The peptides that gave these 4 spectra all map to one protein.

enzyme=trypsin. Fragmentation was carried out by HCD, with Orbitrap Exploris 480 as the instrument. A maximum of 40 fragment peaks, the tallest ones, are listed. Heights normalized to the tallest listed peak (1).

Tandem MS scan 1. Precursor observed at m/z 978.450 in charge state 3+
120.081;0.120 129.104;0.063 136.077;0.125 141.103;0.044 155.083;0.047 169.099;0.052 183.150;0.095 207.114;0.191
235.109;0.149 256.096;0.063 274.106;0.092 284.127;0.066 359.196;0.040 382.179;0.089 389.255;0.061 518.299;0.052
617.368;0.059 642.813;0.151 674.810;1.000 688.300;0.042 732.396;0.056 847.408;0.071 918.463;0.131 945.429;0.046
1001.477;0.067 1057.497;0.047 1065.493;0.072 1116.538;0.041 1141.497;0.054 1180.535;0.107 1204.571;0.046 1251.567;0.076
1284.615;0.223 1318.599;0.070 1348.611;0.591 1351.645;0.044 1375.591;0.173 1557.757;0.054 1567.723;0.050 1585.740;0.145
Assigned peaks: y3+ +TLR 389.255; y4+ +E 518.299; y5+ +V 617.368; y6+ +D 732.396; y8+ +AD 918.463; y9+ +M(ox) 1065.493; y10+ +D 1180.535; y11+ +A 1251.567; y12+ +P 1348.611; y12++ 674.810; b2+ +AY 235.109; b3+ +F 382.179; b13+ 1375.591; b13++ 688.300; b15+ +PI 1585.740; y12-CH4SO+ 1284.615; y12-CH4SO++ 642.813; b15-H2O+ 1567.723; a2+ 207.114; PA-CO internal 141.103; GP internal 155.083; PA internal 169.099; EGP internal 284.127; immonium F 120.081; immonium Y 136.077
Leading candidate: AYFFDDKGGSTEGPIPADM(ox)ADDVETLR
Confidence: very strong, 99%
Competing matches: none found

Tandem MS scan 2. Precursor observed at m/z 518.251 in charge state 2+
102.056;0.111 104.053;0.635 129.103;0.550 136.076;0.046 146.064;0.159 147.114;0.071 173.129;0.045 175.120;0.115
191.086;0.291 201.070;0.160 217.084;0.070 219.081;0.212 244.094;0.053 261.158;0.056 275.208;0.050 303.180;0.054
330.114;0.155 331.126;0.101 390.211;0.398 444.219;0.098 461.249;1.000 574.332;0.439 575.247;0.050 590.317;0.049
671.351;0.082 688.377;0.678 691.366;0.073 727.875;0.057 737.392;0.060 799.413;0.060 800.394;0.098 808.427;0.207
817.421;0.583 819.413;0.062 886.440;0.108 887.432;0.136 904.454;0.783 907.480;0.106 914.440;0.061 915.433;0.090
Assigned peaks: y1+ +R 175.120; y2+ +Q 303.180; y3+ +S 390.211; y4+ +A 461.249; y5+ +L 574.332; y6+ +N 688.377; y7+ +E 817.421; y8+ +S 904.454; b2+ +MS 219.081; b5+ +ENL 575.247; y4-NH3+ 444.219; y6-NH3+ 671.351; y7-H2O+ 799.413; y7-NH3+ 800.394; y8-H2O+ 886.440; y8-NH3+ 887.432; b2-H2O+ 201.070; b3-H2O+ 330.114; a2+ 191.086; SE internal 217.084; EN internal 244.094; SEN internal 331.126; immonium E 102.056; immonium M 104.053
Leading candidate: MSENLASQR
Confidence: very strong, 99%
Competing matches: none found

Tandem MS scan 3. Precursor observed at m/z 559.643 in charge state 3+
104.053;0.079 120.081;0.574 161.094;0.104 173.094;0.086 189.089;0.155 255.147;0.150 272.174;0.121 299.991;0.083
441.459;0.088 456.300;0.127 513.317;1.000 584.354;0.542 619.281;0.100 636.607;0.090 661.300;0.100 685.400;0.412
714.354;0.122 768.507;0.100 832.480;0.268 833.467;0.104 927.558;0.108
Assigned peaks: y2+ +PR 272.174; y4+ +AI 456.300; y5+ +G 513.317; y6+ +A 584.354; y7+ +T 685.400; y8+ +F 832.480; b2+ +TS 189.089; b6+ 619.281; y2-NH3+ 255.147; y9-H2O+ 927.558; b7-H2O+ 714.354; a2+ 161.094; TA internal 173.094; immonium M 104.053; immonium F 120.081
Leading candidate: TSVAEMLLFTAGAIPR
Confidence: very strong, 99%
Competing matches: none found

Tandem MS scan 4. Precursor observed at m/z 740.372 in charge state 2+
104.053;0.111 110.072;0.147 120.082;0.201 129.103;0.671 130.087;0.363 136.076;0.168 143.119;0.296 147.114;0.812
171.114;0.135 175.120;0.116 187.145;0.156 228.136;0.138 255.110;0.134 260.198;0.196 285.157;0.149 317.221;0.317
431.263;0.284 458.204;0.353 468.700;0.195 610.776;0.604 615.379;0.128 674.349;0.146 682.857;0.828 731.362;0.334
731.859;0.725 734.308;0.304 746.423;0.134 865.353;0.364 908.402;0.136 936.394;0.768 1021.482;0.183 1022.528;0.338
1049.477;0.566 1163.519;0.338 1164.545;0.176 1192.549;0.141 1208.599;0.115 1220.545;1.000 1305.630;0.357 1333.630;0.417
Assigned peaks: y1+ +K 147.114; y2+ +I 260.198; y3+ +G 317.221; y4+ +N 431.263; y6+ +AL 615.379; y7+ +M 746.423; y9+ +FE 1022.528; y11+ +AD 1208.599; y12++ +R 682.857; b4+ 458.204; b6+ +FE 734.308; b7+ +M 865.353; b8+ +A 936.394; b8++ 468.700; b9+ +L 1049.477; b10+ +N 1163.519; b11+ +G 1220.545; b11++ 610.776; b12+ +I 1333.630; y1-H2O+ 129.103; y1-NH3+ 130.087; y12-NH3++ 674.349; b2-NH3+ 255.110; a8+ 908.402; a9+ 1021.482; a11+ 1192.549; a12+ 1305.630; p-H2O++ 731.362; p-NH3++ 731.859; GI-CO internal 143.119; GI internal 171.114; LN internal 228.136; LNG internal 285.157; immonium M 104.053; immonium F 120.082
Leading candidate: DRADFEMALNGIK
Confidence: very strong, 99%
Competing matches: none found

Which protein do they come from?
Elongation factor G (C3Y92_19550, A0A4P6HPS9, Solidesulfovibrio carbinolicus).

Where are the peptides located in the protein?
MSENLASQR (1-9), TSVAEMLLFTAGAIPR (22-37), DRADFEMALNGIK (138-150), AYFFDDKGGSTEGPIPADMADDVETLR (181-207).

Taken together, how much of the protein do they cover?
Sequence coverage: 65/689 residues, 9%.